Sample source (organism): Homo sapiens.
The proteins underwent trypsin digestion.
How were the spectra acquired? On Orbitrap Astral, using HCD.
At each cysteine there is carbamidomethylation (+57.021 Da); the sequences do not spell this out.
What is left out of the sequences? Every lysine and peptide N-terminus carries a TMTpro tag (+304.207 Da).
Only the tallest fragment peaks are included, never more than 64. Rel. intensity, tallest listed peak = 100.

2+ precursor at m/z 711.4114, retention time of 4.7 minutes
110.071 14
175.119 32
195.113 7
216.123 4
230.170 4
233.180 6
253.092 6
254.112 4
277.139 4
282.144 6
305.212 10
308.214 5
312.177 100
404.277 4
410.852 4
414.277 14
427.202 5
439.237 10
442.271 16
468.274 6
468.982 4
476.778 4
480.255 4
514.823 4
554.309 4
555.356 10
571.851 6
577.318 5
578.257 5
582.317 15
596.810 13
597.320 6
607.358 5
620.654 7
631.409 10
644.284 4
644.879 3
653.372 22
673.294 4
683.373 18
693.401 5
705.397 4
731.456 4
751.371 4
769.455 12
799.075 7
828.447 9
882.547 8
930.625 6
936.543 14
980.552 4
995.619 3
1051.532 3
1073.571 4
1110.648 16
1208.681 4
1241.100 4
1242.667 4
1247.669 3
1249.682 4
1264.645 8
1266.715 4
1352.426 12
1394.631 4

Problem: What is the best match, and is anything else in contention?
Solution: HLVDLLDHR
Estimated confidence: very high

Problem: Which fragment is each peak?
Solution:
* 312.177 = y2
* 175.119 = y1
* 653.372 = y5
* 442.271 = b1
* 1110.648 = b7
* 110.071 = immonium H
* 414.277 = a1
* 769.455 = b4
* 305.212 = whole tag
* 555.356 = b2
* 253.092 = internal-DH
* 427.202 = y3
* 751.371 = y6-NH3
* 980.552 = y8
* 995.619 = b6

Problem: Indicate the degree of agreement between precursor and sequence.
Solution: The calculated m/z comes out at 711.4128, for an error of -2.0 ppm.

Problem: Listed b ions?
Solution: b1, b2, b4, b6 and b7.

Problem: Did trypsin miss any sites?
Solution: None present.